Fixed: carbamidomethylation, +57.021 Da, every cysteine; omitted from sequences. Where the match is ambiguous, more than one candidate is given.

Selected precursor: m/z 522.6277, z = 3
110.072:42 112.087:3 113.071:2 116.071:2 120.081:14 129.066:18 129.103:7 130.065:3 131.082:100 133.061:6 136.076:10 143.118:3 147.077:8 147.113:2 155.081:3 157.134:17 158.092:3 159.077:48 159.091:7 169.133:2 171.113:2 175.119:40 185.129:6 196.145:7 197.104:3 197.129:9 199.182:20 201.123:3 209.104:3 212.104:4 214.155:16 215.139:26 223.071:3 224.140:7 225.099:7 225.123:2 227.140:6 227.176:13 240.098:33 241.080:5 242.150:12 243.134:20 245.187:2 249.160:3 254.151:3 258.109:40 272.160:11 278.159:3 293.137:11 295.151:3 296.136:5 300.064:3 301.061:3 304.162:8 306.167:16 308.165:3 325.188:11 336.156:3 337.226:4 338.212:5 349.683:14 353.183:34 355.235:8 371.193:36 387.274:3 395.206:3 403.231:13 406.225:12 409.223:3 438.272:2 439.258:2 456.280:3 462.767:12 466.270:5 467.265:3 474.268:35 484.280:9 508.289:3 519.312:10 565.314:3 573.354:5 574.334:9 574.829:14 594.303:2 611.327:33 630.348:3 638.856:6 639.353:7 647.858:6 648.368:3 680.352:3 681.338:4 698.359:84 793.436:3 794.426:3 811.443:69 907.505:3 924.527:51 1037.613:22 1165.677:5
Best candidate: SAIEQLLLSHAVER
Conf.: confident
Other candidates: none
PTMs: none
Molecular formula: C68H116N20O22
Protein match: Uncharacterized protein (NITMOv2_2506, A0A0K2GDK2)
Protein positions: 48-61
Organism: Nitrospira moscoviensis
Neutral mass: 1564.861 Da
Residues the ladder does not order: S1-A2
Fragment assignments:
175.119,y1
304.162,y2
403.231,y3
474.268,y4
611.327,y5
306.167,y5^2
698.359,y6
349.683,y6^2
811.443,y7
406.225,y7^2
924.527,y8
462.767,y8^2
1037.613,y9
519.312,y9^2
1165.677,y10
647.858,y11^2
159.077,b2
272.160,b3
158.092,y1-17
594.303,y5-17
680.352,y6-18
681.338,y6-17
793.436,y7-18
907.505,y8-17
574.334,y10-18^2
574.829,y10-17^2
638.856,y11-18^2
639.353,y11-17^2
254.151,b3-18
131.082,a2
143.118,internal AV-28
157.134,internal AI-28
171.113,internal AV
185.129,internal AI
197.104,internal SH-28
199.182,internal LL-28
201.123,internal LS
209.104,internal HA
214.155,internal QL-28
215.139,internal IE-28
225.099,internal SH
225.123,internal IE-18
227.176,internal LL
240.098,internal EQ-18
242.150,internal QL
243.134,internal IE
258.109,internal EQ
296.136,internal SHA
353.183,internal IEQ-18
355.235,internal QLL
371.193,internal IEQ
395.206,internal SHAV
409.223,internal LSHA
484.280,internal IEQL
110.072,H immonium
112.087,R-17 immonium

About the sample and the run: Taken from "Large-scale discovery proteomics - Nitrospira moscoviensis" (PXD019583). The specimen is from Nitrospira moscoviensis. Sample details: strain: M-1; genome: NZ_CP011801.1; material: cells; medium: NOB mineral salts medium with nitrite; setting: membrane bioreactor, steady state; extract: membrane protein fraction (DDM solubilised). Digestion protease: trypsin. Instrument | Q Exactive.